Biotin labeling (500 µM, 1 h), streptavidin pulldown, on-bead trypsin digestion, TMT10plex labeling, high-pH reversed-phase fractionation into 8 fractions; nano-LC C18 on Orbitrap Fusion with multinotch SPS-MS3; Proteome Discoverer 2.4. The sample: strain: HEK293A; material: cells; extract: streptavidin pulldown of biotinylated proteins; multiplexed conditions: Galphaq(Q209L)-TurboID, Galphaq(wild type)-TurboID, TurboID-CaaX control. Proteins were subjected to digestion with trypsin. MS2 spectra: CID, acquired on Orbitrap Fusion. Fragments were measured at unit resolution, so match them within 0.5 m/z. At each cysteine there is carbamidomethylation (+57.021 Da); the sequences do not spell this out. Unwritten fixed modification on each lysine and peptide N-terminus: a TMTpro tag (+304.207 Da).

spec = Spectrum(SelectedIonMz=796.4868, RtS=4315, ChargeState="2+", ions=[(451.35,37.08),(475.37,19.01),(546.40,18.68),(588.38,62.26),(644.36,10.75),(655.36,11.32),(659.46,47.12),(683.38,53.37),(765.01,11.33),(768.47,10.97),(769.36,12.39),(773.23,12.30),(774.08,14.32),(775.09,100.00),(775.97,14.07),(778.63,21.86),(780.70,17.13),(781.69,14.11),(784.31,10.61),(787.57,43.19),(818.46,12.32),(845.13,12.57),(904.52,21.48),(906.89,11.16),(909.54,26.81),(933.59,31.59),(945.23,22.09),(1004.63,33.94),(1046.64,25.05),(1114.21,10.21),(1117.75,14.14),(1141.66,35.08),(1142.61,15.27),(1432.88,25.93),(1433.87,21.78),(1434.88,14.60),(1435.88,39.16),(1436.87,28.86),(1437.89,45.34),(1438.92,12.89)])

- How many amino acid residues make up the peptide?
  Residue count: 9.

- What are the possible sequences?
  GLAHLHAHK - high

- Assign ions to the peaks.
  y1 (451.35), b2 (475.37), b3 (546.40), y2 (588.38), y3 (659.46), b4 (683.38), parent-H2O++ (787.57), y5 (909.54), b6 (933.59), b7 (1004.63), y6 (1046.64), y7 (1117.75), b8 (1141.66), b8 isotope (1142.61)

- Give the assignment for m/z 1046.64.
  At m/z 1046.64 the ion is y6, which denotes the last 6 residues (HLHAHK), charge 1+.